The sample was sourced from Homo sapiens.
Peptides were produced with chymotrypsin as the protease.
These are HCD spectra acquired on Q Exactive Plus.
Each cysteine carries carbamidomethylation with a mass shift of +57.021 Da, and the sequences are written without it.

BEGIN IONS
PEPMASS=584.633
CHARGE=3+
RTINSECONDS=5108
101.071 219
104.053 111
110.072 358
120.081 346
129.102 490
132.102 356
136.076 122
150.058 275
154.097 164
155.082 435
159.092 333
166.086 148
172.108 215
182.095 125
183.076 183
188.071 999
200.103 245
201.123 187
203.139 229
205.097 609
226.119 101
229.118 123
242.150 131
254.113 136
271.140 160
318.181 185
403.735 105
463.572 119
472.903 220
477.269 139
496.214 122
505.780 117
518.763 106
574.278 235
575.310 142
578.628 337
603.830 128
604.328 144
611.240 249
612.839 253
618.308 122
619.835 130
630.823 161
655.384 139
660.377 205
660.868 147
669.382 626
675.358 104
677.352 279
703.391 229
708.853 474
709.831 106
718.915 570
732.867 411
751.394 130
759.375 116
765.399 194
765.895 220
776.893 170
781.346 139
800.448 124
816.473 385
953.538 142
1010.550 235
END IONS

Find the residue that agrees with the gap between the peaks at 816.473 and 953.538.
A gap of 137.065 fits histidine (H), residue mass 137.059.

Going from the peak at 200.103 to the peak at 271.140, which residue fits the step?
The separation is 71.037, consistent with alanine (A) at residue mass 71.037.

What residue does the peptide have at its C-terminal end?
Tryptophan (W)

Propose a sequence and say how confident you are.
1. QAAQDDLGHLRTQLW (secure, 99%)

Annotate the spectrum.
a1+ (101.071), imm. H (110.072), imm. W (159.092), a2+ (172.108), b2-H2O+ (182.095), b2-NH3+ (183.076), b2+ (200.103), int(DL-CO) (201.123), y1+ (205.097), int(DL) (229.118), int(QL) (242.150), b3-NH3+ (254.113), b3+ (271.140), y2+ (318.181), y7++ (477.269), b5-H2O+ (496.214), y8++ (505.780), parent-H2O+++ (578.628), b6-H2O+ (611.240), y10++ (619.835), y11++ (677.352), y5+ (703.391), b13-H2O++ (708.853), y12-NH3++ (732.867), b14-H2O++ (765.399), b14-H2O++ isotope (765.895), y13++ (776.893), b8-H2O+ (781.346), y6+ (816.473), y7+ (953.538), y8+ (1010.550)

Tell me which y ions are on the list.
y1, y2, y5, y6, y7, y8, y10, y11 and y13.

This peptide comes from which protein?
Rab GTPase-binding effector protein 1 (RABEP1, Q15276), residues 65 to 79.

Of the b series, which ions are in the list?
b2 and b3.